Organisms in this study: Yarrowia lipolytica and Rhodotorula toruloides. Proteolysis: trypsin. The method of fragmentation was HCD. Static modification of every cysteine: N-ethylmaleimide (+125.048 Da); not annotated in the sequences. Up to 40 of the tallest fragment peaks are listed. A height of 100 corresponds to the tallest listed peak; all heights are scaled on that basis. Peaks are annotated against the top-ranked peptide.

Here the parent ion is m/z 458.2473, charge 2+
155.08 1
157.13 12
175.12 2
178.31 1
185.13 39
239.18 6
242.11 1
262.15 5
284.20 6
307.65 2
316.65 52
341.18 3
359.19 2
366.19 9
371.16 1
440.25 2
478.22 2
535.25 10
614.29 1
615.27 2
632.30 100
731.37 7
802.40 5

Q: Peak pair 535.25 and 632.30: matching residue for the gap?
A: A gap of 97.05 fits proline (P), residue mass 97.05.

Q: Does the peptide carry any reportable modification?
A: Nope.

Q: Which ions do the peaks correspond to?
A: y1 +R = 175.12; y2 +S = 262.15; y4 +SE = 478.22; y5 +G = 535.25; y6 +P = 632.30; y6++ = 316.65; y7 +V = 731.37; y7++ = 366.19; y8 +A = 802.40; b2 +LA = 185.13; b3 +V = 284.20; y6-H2O = 614.29; y6-NH3 = 615.27; y6-H2O++ = 307.65; a2 = 157.13; internal PG = 155.08; internal PGS = 242.11; internal VPGS = 341.18; internal PGSE = 371.16

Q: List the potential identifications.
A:
  LAVPGSESR: 99%

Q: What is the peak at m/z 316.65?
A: The ion at m/z 316.65 is y6++, corresponding to the last 6 residues (PGSESR), charge 2+.

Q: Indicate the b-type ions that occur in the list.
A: b2 and b3.

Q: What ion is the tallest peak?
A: The peak at m/z 632.30 belongs to y6, i.e. the last 6 residues (PGSESR), charge 1+.

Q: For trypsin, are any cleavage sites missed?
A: No.